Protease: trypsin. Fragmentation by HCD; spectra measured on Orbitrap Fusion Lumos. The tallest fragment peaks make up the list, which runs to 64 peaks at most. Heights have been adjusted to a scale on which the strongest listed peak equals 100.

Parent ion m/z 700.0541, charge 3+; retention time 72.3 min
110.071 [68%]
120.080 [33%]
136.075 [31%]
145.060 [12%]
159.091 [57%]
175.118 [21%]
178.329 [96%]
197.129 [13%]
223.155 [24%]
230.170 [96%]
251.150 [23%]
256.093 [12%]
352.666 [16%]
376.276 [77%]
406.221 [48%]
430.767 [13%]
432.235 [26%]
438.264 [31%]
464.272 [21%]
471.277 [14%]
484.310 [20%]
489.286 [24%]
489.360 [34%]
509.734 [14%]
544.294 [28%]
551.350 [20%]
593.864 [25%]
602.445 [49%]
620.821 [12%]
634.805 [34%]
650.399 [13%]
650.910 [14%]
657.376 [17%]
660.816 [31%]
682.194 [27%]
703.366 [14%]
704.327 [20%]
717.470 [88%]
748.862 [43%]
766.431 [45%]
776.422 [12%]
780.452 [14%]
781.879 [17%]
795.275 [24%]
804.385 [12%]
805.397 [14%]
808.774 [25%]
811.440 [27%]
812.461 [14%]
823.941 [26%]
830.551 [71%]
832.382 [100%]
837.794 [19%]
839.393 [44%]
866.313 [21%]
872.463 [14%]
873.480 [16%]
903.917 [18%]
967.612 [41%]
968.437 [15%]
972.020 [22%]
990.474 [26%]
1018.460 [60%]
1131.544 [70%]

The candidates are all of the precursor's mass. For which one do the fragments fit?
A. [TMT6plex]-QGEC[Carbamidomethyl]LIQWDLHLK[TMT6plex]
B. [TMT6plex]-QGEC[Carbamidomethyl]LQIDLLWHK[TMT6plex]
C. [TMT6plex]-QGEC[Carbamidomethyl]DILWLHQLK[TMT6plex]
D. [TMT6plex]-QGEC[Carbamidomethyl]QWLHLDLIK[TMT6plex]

D; [TMT6plex]-QGEC[Carbamidomethyl]QWLHLDLIK[TMT6plex]. Matched fragment ions of the b and y series: 5 for A, 3 for B, 5 for C and 15 for D.

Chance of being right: 99%
Interpreted peaks:
H immonium 110.07
W immonium 159.09
internal LH-CO 223.16
cleaved tag 230.17
internal LH 251.15
y1 376.28
y6(2+) 484.31
y2 489.36
b3 544.29
y3 602.45
b8(2+) 634.81
b4 704.33
y4 717.47
b10(2+) 748.86
a5 804.39
b11(2+) 805.40
y5 830.55
b5 832.38
y6 967.61
b6 1018.46
b7 1131.54